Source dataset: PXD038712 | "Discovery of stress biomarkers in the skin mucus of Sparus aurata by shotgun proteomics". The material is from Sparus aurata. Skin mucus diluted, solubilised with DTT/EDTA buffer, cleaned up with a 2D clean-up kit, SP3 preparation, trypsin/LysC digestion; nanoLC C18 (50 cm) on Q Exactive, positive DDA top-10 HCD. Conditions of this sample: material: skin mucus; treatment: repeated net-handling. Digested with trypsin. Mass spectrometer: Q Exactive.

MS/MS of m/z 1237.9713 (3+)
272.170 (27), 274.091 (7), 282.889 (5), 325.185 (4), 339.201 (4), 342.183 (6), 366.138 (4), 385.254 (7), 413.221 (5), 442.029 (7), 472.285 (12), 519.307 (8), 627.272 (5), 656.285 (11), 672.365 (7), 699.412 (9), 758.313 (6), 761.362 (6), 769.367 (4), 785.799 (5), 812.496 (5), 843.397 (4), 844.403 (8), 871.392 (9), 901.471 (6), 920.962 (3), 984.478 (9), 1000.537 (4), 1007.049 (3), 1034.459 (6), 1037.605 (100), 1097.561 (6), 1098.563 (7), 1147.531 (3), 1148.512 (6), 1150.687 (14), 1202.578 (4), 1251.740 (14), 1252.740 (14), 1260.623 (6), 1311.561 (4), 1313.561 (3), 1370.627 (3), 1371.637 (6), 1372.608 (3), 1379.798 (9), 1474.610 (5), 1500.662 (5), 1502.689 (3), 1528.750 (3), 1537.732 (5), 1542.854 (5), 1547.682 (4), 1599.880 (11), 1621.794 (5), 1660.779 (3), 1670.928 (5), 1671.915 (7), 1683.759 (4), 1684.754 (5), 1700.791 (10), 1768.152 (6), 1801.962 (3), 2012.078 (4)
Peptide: ILPGSEQQMLYNYYPLMAGYQTLPQLNISLPR
Probability: 99%
Modifications: none
Chemical formula: C170H263N41O48S2
Calculated mass: 3710.8841 Da
Mass error: +2.2 ppm
Explained intensity: 63%
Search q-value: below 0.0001
Protein match: Trafficking protein particle complex subunit 11 (TRAPPC11, A0A671V6Y8)
Location: 1057-1088
Stretches of unproven order: I1-M9, N12-Y13, P15-L16, P24-Q25, N27-I28, P31-R32
Peak labels: y2 (272.170); y3 (385.254); y4 (472.285); y6 (699.412); y7 (812.496); y9 (1037.605); y9++ (519.307); y10 (1150.687); y11 (1251.740); y12 (1379.798); y13 (1542.854); y14 (1599.880); y15 (1670.928); y16 (1801.962); y18 (2012.078); b9 (984.478); b10 (1097.561); b11 (1260.623); b13 (1537.732); b14 (1700.791); b14-NH3 (1683.759); internal LPQ (339.201); internal PLM (342.183); internal PLMA (413.221); internal PGSEQQ (627.272); b10 isotope (1098.563); y11 isotope (1252.740); b14-NH3 isotope (1684.754)